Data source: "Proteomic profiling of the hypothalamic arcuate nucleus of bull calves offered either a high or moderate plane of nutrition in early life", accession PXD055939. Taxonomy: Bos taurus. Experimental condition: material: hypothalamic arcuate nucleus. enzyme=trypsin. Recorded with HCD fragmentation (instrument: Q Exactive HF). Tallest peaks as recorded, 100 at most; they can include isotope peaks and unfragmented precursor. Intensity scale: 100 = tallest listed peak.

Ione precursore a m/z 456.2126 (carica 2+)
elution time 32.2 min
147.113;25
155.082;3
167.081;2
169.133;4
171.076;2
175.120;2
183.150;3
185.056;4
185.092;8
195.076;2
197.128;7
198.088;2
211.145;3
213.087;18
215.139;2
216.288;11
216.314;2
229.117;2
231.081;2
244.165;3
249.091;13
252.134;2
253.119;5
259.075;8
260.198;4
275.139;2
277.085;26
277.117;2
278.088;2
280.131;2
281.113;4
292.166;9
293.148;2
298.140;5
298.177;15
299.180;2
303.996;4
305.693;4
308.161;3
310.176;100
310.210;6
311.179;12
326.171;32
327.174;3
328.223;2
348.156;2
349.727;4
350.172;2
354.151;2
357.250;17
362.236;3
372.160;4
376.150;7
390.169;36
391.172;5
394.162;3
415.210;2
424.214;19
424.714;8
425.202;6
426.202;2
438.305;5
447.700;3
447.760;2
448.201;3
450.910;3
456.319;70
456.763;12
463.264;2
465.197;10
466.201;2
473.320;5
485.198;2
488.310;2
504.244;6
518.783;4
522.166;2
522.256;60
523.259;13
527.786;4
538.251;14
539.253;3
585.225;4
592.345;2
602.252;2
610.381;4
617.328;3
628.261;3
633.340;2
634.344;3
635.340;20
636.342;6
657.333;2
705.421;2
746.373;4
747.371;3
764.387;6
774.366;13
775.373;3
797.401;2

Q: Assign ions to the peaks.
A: y1 +K 147.113; y2 +Y 310.176; y3 +D 425.202; y4 +P 522.256; y5 +L 635.340; y6 +E 764.387; b2 +M[+15.9949]E 277.085; b3 +L 390.169; b5 +PD 602.252; y2-H2O 292.166; y2-NH3 293.148; y4-H2O 504.244; y4-NH3^2 253.119; y5-H2O 617.328; y6-H2O 746.373; b2-CH4SO 213.087; b2-H2O 259.075; b3-CH4SO 326.171; b3-H2O 372.160; b5-CH4SO 538.251; a2 249.091; precursor-CH4SO^2 424.214; precursor-NH3^2 447.700; internal-LP-CO 183.150; internal-LP 211.145; internal-PDY 376.150; b2 isotope 278.088; y2 isotope 311.179; b3-CH4SO isotope 327.174; b3 isotope 391.172; precursor-CH4SO^2 isotope 424.714; y3 isotope 426.202; precursor-NH3^2 isotope 448.201; y4 isotope 523.259; b5-CH4SO isotope 539.253; y5 isotope 636.342; y6-H2O isotope 747.371

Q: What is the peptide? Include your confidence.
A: M[+15.9949]ELPDYK
Match confidence: confident

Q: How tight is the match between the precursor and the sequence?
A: Using the theoretical m/z of 456.2126, one obtains an error of 0.0 ppm.

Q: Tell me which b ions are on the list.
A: b2, b3 and b5.